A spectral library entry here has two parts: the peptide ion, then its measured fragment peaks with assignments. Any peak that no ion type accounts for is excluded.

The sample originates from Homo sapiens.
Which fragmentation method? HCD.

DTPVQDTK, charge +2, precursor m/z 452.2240
129.102(12) [y1-H2O]
130.086(4) [y1-NH3]
147.113(9) [y1]
169.133(29) [int PV-CO]
189.087(55) [a2]
197.129(19) [int PV]
199.071(1) [b2-H2O]
217.082(20) [b2]
228.136(1) [int VQ]
230.149(8) [y2-H2O]
244.094(7) [int QD]
248.160(67) [y2]
296.124(4) [b3-H2O]
325.186(12) [int PVQ]
327.129(3) [int QDT-H2O]
335.182(2) [y6-H2O++]
343.162(4) [int VQD]
344.187(64) [y6++]
345.141(3) [int QDT]
363.188(11) [y3]
440.214(50) [int PVQD]
443.218(5) [parent-H2O++]
473.236(15) [y4-H2O]
474.219(17) [y4-NH3]
491.245(29) [y4]
523.249(4) [b5-H2O]
541.261(5) [b5]
590.314(32) [y5]
638.281(2) [b6-H2O]
669.354(5) [y6-H2O]
687.367(100) [y6]
Match confidence: very high, 99%

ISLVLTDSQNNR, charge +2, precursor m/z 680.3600
101.071(3) [imm. Q]
173.129(11) [a2]
175.119(9) [y1]
183.113(9) [b2-H2O]
185.165(26) [int LV-CO]
201.124(31) [b2]
213.160(19) [int LV]
215.139(3) [int LT]
282.181(5) [int SLV-H2O]
289.163(3) [y2]
296.197(69) [b3-H2O]
300.192(19) [int SLV]
314.208(30) [b3]
326.244(3) [int LVL]
385.281(15) [a4]
386.179(2) [y3-NH3]
395.266(7) [b4-H2O]
403.204(4) [y3]
413.277(19) [b4]
465.226(3) [y8-H2O++]
474.233(3) [y8++]
514.759(3) [y9-H2O++]
531.265(4) [y4]
618.297(38) [y5]
733.323(29) [y6]
816.361(3) [y7-H2O]
817.346(4) [y7-NH3]
834.371(76) [y7]
929.447(6) [y8-H2O]
930.434(6) [y8-NH3]
947.455(100) [y8]
1028.510(2) [y9-H2O]
1046.523(33) [y9]
1159.609(8) [y10]
1246.642(7) [y11]
Match confidence: high, 90%

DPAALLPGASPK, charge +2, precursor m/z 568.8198
129.102(4) [y1-H2O]
147.112(2) [y1]
169.097(5) [int PA]
185.092(20) [a2]
213.087(29) [b2]
226.156(2) [y2-H2O]
240.134(11) [int PAA]
244.166(21) [y2]
266.113(15) [b3-H2O]
284.124(53) [b3]
313.150(11) [int PGAS]
331.198(11) [y3]
353.219(4) [int PAAL]
355.162(46) [b4]
440.247(6) [a5]
459.259(3) [y5]
466.303(3) [int PAALL]
468.245(33) [b5]
511.303(5) [y11++]
538.299(12) [y6-H2O]
556.309(100) [y6]
581.330(12) [b6]
651.385(4) [y7-H2O]
669.394(44) [y7]
782.476(49) [y8]
853.512(36) [y9]
924.552(20) [y10]
Match confidence: very high, 99%